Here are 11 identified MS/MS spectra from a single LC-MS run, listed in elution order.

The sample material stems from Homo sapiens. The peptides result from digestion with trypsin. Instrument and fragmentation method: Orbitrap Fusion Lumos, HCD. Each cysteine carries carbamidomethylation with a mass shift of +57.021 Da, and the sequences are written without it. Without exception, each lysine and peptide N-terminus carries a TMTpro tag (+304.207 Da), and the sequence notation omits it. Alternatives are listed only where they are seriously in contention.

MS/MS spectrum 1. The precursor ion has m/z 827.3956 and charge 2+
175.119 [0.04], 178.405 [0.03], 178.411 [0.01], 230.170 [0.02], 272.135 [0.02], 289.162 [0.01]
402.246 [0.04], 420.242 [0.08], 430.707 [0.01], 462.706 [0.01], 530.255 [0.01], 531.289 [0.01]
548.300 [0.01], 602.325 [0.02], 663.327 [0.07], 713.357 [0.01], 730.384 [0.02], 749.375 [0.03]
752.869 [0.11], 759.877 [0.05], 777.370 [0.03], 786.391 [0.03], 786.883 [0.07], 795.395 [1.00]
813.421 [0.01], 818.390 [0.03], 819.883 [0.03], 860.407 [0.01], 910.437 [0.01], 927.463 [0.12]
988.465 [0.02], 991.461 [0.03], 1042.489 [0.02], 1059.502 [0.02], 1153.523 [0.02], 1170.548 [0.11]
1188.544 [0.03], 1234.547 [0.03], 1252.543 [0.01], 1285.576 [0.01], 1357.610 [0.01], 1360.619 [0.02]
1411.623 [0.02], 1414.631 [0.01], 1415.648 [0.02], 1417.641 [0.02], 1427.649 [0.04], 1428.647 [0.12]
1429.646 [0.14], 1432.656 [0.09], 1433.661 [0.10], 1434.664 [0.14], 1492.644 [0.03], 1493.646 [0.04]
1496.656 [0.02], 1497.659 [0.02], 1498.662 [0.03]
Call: DQDNM[Oxidation]QAELNR
Confidence: very strong, 99%
Other contenders: -
PTMs: oxidation on M5
Bond coverage: 10 of 10
Measured neutral mass: 1652.777 Da
Order taken from the database: none
Fragment matches: y1 175.12 | y2-NH3 272.14 | y2 289.16 | y3 402.25 | b1 420.24 | y4 531.29 | b2 548.30 | y5 602.33 | b3 663.33 | y6-NH3 713.36 | y6 730.38 | a4 749.38 | b4 777.37 | prec-CH4SO^2+ 795.40 | y7-CH4SO 813.42 | prec-H2O^2+ 818.39 | b5-CH4SO 860.41 | y8-CH4SO 927.46 | b6-CH4SO 988.47 | y8 991.46 | y9-CH4SO 1042.49 | b7-CH4SO 1059.50 | y10-CH4SO 1170.55 | b8-CH4SO 1188.54 | y10 1234.55 | b8 1252.54

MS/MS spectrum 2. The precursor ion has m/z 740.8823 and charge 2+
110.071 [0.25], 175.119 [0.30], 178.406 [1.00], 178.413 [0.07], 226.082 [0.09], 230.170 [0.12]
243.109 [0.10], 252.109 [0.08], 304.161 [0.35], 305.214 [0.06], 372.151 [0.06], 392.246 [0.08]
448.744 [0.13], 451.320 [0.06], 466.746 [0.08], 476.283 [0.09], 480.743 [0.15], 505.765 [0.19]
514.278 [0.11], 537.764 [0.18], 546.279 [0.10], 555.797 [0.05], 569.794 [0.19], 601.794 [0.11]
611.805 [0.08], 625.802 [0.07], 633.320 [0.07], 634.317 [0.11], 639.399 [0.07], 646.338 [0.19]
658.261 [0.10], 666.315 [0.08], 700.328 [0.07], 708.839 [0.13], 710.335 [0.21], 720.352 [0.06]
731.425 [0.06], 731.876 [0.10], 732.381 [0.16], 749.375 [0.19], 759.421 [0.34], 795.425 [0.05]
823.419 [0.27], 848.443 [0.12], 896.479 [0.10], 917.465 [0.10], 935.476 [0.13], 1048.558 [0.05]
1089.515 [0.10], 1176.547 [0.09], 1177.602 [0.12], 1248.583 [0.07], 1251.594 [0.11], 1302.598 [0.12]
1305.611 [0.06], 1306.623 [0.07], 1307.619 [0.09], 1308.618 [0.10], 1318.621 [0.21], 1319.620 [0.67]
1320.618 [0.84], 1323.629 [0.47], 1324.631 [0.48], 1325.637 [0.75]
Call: SGGNEVSIEER
Confidence: very strong, 99%
Other contenders: -
PTMs: only the fixed ones
Bond coverage: 7 of 10
Measured neutral mass: 1479.750 Da
Order taken from the database: G2-E5
Fragment matches: y1 175.12 | y2 304.16 | intact tag 305.21 | b1 392.25 | y5 633.32 | prec-H2O^2+ 731.88 | y6 732.38 | b5 749.38 | b6 848.44 | b7-H2O 917.47 | b7 935.48 | b8 1048.56 | y10 1089.52 | b9 1177.60

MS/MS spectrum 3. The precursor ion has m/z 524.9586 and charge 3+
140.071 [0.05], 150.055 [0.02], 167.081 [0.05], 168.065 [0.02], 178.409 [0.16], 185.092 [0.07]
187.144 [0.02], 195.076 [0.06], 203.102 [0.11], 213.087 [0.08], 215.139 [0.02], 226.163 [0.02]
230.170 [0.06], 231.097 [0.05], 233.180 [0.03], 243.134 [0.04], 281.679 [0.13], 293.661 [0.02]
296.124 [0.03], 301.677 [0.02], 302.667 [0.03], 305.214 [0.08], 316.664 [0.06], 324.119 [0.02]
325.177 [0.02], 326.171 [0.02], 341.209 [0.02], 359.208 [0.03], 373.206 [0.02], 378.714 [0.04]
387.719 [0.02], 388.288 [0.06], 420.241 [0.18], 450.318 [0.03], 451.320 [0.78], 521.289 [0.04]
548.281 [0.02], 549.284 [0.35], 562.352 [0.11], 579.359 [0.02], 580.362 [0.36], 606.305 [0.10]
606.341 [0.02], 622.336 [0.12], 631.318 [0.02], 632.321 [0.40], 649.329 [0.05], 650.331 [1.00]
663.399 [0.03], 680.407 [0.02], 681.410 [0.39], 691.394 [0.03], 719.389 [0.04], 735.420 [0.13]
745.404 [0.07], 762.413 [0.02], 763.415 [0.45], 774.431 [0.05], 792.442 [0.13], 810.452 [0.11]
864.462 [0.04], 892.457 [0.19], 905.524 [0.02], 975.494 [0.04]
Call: DETLETEK
Confidence: very strong, 99%
Other contenders: -
PTMs: only the fixed ones
Bond coverage: 7 of 7
Measured neutral mass: 1571.854 Da
Order taken from the database: none
Fragment matches: int(TL-CO) 187.14 | int(ET-CO) 203.10 | int(ET-H2O) 213.09 | int(TL) 215.14 | y1^2+ 226.16 | int(ET) 231.10 | int(LE) 243.13 | y2-H2O^2+ 281.68 | intact tag 305.21 | y3^2+ 341.21 | b1 420.24 | y1 451.32 | a2 521.29 | b2 549.28 | y2-H2O 562.35 | y2 580.36 | a3 622.34 | b3-H2O 632.32 | b3 650.33 | y3-H2O 663.40 | y3 681.41 | a4 735.42 | b4-H2O 745.40 | b4 763.42 | y4-H2O 792.44 | y4 810.45 | a5 864.46 | b5 892.46 | y5-H2O 905.52 | b6-H2O 975.49

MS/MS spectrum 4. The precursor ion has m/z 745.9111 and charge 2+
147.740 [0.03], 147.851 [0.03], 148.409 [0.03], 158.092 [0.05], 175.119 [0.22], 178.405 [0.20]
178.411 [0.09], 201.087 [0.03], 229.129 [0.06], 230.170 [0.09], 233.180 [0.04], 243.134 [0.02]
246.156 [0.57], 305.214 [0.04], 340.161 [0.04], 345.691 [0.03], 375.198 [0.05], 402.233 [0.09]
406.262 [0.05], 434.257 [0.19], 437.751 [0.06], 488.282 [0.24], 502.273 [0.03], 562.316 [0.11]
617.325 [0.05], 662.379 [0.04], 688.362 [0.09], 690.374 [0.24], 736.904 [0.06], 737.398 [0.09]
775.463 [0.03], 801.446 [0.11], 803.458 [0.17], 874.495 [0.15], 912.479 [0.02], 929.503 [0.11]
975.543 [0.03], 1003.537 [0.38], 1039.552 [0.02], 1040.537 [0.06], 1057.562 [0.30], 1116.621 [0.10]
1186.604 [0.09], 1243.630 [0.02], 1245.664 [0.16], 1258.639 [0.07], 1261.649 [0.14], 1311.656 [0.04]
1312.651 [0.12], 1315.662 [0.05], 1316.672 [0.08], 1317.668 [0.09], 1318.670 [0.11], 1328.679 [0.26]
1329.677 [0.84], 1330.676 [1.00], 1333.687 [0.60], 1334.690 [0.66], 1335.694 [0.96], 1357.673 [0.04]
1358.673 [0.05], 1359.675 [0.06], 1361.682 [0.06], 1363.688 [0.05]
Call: EQQLAEIEAR
Confidence: very strong, 99%
Other contenders: -
PTMs: only the fixed ones
Bond coverage: 9 of 9
Measured neutral mass: 1489.808 Da
Order taken from the database: none
Fragment matches: y1-NH3 158.09 | y1 175.12 | y2-NH3 229.13 | y2 246.16 | intact tag 305.21 | y3 375.20 | a1 406.26 | b1 434.26 | y4 488.28 | b2 562.32 | y5 617.33 | a3 662.38 | y6 688.36 | b3 690.37 | prec-H2O^2+ 736.90 | prec-NH3^2+ 737.40 | a4 775.46 | y7 801.45 | b4 803.46 | b5 874.50 | y8-NH3 912.48 | y8 929.50 | a6 975.54 | b6 1003.54 | y9-H2O 1039.55 | y9-NH3 1040.54 | y9 1057.56 | b7 1116.62 | b8 1245.66

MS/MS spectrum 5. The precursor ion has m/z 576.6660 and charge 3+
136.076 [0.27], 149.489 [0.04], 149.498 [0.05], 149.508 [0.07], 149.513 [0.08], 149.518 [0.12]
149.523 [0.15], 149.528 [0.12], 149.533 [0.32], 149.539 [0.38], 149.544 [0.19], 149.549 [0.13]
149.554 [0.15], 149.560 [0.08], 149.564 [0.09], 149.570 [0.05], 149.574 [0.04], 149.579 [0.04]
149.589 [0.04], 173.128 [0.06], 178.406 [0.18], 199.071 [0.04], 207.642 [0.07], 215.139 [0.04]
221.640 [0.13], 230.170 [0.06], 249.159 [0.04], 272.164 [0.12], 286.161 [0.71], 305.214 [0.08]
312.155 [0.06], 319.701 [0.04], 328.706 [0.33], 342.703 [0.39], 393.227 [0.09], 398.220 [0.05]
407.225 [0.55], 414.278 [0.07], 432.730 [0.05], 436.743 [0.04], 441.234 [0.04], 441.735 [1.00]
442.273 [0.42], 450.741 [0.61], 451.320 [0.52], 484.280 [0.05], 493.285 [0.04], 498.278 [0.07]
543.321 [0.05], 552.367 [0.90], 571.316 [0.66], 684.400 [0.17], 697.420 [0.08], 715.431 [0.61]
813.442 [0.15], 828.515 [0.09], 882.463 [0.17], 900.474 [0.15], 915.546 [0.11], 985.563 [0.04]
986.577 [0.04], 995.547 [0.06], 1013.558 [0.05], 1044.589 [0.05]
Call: HEIESLYTK
Confidence: very strong, 99%
Other contenders: -
PTMs: only the fixed ones
Bond coverage: 8 of 8
Measured neutral mass: 1726.976 Da
Order taken from the database: none
Fragment matches: Y immonium 136.08 | b1^2+ 221.64 | b2^2+ 286.16 | intact tag 305.21 | b3^2+ 342.70 | b4-H2O^2+ 398.22 | b4^2+ 407.23 | a1 414.28 | b5-H2O^2+ 441.74 | b1 442.27 | b5^2+ 450.74 | y1 451.32 | b6-H2O^2+ 498.28 | a2 543.32 | y2 552.37 | b2 571.32 | b3 684.40 | y3-H2O 697.42 | y3 715.43 | b4 813.44 | y4 828.52 | b5-H2O 882.46 | b5 900.47 | y5 915.55 | a6 985.56 | b6-H2O 995.55 | b6 1013.56 | y6 1044.59

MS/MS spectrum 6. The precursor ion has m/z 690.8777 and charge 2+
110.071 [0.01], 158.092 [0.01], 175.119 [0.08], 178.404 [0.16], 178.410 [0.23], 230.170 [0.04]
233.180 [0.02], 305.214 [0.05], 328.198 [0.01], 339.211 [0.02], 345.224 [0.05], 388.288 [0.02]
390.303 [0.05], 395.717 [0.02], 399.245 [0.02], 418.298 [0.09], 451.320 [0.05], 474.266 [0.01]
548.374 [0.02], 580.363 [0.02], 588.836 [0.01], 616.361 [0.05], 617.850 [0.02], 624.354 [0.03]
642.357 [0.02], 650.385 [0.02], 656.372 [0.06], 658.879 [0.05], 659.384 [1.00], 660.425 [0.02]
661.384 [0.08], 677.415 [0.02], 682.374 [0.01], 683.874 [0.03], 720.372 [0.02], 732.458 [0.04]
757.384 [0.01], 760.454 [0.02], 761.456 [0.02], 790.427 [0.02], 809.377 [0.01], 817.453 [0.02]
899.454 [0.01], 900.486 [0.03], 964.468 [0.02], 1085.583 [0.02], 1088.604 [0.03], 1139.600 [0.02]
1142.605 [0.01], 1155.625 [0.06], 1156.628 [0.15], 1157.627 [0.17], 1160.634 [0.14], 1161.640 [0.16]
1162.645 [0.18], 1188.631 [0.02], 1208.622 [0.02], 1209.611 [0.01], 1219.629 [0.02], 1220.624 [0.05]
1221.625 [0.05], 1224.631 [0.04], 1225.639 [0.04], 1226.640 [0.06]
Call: IQDVM[Oxidation]EGLR
Confidence: strong, 90%
Other contenders: -
PTMs: oxidation on M5
Bond coverage: 6 of 8
Measured neutral mass: 1379.741 Da
Order taken from the database: Q2-D3, G7-L8
Fragment matches: y1-NH3 158.09 | y1 175.12 | intact tag 305.21 | y3-NH3 328.20 | y3 345.22 | a1 390.30 | b1 418.30 | y4 474.27 | y6-CH4SO 656.37 | prec-CH4SO^2+ 658.88 | b3 661.38 | y6 720.37 | a4 732.46 | b4 760.45 | y8-CH4SO 899.45 | b8-H2O 1188.63

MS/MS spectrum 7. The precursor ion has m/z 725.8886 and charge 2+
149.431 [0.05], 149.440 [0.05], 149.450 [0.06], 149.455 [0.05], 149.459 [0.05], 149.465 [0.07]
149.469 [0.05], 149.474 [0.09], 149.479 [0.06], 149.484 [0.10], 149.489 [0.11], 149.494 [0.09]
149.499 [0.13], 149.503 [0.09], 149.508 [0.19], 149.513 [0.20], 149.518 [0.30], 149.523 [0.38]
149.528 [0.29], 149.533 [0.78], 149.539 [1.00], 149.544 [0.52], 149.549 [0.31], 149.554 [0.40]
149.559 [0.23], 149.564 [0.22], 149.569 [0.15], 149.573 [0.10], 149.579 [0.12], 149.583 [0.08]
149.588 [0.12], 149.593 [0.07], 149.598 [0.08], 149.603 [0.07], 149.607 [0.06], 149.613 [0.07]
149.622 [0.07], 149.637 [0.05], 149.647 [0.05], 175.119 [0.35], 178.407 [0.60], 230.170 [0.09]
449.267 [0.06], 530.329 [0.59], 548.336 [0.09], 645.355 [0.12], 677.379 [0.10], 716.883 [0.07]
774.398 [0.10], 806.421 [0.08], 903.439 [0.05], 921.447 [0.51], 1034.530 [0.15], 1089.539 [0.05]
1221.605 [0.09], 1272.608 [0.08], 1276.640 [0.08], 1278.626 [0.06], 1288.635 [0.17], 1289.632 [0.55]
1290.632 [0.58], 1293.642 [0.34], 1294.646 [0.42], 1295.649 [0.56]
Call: GSVEEDILER
Confidence: very strong, 99%
Other contenders: -
PTMs: only the fixed ones
Bond coverage: 8 of 9
Measured neutral mass: 1449.763 Da
Order taken from the database: L8-E9
Fragment matches: y1 175.12 | b2 449.27 | y4 530.33 | b3 548.34 | y5 645.36 | b4 677.38 | prec-H2O^2+ 716.88 | y6 774.40 | b5 806.42 | y7 903.44 | b6 921.45 | b7 1034.53 | y9 1089.54

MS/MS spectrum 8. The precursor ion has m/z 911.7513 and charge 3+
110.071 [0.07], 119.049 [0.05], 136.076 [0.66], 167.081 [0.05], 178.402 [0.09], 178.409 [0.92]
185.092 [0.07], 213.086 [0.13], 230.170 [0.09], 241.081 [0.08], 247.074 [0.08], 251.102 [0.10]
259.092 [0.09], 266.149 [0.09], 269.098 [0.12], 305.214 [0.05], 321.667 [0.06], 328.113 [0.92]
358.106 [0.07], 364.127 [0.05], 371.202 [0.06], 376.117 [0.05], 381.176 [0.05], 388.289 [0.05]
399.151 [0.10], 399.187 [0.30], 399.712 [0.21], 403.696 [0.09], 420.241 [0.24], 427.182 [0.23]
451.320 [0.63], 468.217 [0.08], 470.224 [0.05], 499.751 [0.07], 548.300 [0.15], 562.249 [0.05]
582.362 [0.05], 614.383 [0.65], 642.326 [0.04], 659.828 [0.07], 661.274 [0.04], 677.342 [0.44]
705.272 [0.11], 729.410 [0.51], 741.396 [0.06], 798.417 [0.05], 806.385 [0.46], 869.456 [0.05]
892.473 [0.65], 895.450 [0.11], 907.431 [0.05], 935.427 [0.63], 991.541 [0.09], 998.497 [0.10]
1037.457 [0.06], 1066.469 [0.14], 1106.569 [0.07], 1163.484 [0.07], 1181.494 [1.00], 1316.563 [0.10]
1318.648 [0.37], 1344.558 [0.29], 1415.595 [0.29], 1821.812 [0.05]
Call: DQEEEMDYAPDDVYDYK
Confidence: very strong, 99%
Other contenders: -
PTMs: only the fixed ones
Bond coverage: 15 of 16
Measured neutral mass: 2732.232 Da
Order taken from the database: P10-D11
Fragment matches: Y immonium 136.08 | int(PD-CO) 185.09 | int(PD) 213.09 | int(EE-H2O) 241.08 | int(MD) 247.07 | int(EE) 259.09 | intact tag 305.21 | int(PDD) 328.11 | int(EMD-H2O) 358.11 | int(EMD) 376.12 | int(APDD) 399.15 | b1 420.24 | int(PDDV) 427.18 | y1 451.32 | b2 548.30 | y2 614.38 | y8^2+ 659.83 | b3 677.34 | int(PDDVYD) 705.27 | y3 729.41 | b4 806.39 | y4 892.47 | a5 907.43 | b5 935.43 | y5 991.54 | b6 1066.47 | y6 1106.57 | b7-H2O 1163.48 | b7 1181.49 | a8 1316.56 | y8 1318.65 | b8 1344.56 | b9 1415.60

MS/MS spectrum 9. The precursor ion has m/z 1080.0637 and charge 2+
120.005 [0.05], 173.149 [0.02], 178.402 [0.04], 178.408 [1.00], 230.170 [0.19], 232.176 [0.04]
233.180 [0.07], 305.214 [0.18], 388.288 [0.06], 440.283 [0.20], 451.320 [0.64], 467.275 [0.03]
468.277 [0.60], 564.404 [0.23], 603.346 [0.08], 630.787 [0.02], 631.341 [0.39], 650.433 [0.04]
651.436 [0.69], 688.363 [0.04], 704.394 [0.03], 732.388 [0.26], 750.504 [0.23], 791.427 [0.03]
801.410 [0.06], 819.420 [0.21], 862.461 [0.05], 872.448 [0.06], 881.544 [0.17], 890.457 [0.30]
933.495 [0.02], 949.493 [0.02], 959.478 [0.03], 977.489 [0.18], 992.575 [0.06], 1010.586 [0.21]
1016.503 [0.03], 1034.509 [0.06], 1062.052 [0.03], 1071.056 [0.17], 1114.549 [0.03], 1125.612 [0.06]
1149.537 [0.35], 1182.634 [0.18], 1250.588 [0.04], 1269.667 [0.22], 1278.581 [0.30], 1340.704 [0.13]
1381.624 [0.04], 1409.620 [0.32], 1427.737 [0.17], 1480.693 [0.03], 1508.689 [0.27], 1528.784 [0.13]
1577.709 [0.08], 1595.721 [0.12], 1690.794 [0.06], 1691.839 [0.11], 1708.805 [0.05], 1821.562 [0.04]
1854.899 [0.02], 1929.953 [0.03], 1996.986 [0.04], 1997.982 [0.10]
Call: YYTSASGDEMVSLK
Confidence: very strong, 99%
Other contenders: -
PTMs: only the fixed ones
Bond coverage: 13 of 13
Measured neutral mass: 2158.113 Da
Order taken from the database: none
Fragment matches: intact tag 305.21 | a1 440.28 | y1 451.32 | b1 468.28 | y2 564.40 | a2 603.35 | b2 631.34 | y3 651.44 | a3 704.39 | b3 732.39 | y4 750.50 | a4 791.43 | b4-H2O 801.41 | b4 819.42 | a5 862.46 | b5-H2O 872.45 | y5 881.54 | b5 890.46 | a6 949.49 | b6-H2O 959.48 | b6 977.49 | y6-H2O 992.58 | y6 1010.59 | b7-H2O 1016.50 | b7 1034.51 | prec-H2O^2+ 1071.06 | y7 1125.61 | b8 1149.54 | y8 1182.63 | a9 1250.59 | y9 1269.67 | b9 1278.58 | y10 1340.70 | a10 1381.62 | b10 1409.62 | y11 1427.74 | a11 1480.69 | b11 1508.69 | y12 1528.78 | b12-H2O 1577.71 | b12 1595.72 | b13-H2O 1690.79 | y13 1691.84 | b13 1708.81

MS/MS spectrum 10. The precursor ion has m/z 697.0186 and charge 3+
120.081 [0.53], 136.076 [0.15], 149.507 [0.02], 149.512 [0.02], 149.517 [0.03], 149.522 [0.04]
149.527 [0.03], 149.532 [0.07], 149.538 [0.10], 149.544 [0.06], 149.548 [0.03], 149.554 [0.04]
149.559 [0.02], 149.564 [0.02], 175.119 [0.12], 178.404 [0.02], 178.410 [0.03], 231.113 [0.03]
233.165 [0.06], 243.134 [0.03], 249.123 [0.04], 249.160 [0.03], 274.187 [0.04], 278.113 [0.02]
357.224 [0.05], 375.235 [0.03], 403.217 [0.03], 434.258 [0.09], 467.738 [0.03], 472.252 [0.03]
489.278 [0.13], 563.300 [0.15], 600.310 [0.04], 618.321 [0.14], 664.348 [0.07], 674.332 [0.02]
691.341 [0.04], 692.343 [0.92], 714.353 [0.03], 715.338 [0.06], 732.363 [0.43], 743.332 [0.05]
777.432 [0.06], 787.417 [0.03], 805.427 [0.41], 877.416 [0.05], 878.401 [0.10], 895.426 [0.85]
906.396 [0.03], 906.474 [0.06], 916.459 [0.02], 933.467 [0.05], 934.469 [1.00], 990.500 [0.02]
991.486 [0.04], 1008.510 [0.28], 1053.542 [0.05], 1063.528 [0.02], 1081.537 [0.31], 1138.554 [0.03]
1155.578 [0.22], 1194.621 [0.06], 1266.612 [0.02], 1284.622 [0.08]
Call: EEEIEFLYNENTVR
Confidence: very strong, 99%
Other contenders: -
PTMs: only the fixed ones
Bond coverage: 13 of 13
Measured neutral mass: 2088.034 Da
Order taken from the database: none
Fragment matches: F immonium 120.08 | Y immonium 136.08 | y1 175.12 | int(EI) 243.13 | y2 274.19 | int(YN) 278.11 | y3-H2O 357.22 | y3 375.24 | b1 434.26 | y4-NH3 472.25 | y4 489.28 | b2 563.30 | y5-H2O 600.31 | y5 618.32 | a3 664.35 | b3-H2O 674.33 | prec-NH3^3+ 691.34 | b3 692.34 | y6-H2O 714.35 | y6-NH3 715.34 | y6 732.36 | a4 777.43 | b4-H2O 787.42 | b4 805.43 | y7-H2O 877.42 | y7-NH3 878.40 | y7 895.43 | a5 906.47 | b5-H2O 916.46 | b5 934.47 | y8-H2O 990.50 | y8-NH3 991.49 | y8 1008.51 | a6 1053.54 | b6-H2O 1063.53 | b6 1081.54 | y9-NH3 1138.55 | y9 1155.58 | b7 1194.62 | y10-H2O 1266.61 | y10 1284.62

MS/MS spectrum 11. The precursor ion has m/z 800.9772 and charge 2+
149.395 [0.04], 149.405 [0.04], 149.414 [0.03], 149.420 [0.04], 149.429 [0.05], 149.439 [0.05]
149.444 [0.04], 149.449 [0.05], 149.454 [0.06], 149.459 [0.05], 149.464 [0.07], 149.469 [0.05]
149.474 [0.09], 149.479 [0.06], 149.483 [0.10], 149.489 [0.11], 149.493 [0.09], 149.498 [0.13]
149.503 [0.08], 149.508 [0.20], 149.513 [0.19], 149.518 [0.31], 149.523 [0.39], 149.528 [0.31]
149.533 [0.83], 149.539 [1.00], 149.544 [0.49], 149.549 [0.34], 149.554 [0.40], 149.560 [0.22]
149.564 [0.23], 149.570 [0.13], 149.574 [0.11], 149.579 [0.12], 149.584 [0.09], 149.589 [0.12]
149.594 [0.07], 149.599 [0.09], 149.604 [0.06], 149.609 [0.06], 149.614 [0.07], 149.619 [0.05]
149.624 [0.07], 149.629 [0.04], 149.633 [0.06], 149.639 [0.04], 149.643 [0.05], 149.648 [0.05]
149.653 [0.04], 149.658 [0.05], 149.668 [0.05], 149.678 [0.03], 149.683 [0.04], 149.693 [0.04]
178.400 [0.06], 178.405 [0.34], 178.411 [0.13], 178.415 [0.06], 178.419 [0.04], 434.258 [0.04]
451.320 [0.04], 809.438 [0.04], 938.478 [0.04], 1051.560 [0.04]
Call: ELFDELVK
Confidence: strong, 90%
Other contenders: -
PTMs: only the fixed ones
Bond coverage: 5 of 7
Measured neutral mass: 1599.940 Da
Order taken from the database: L2-D4
Fragment matches: b1 434.26 | y1 451.32 | b4 809.44 | b5 938.48 | b6 1051.56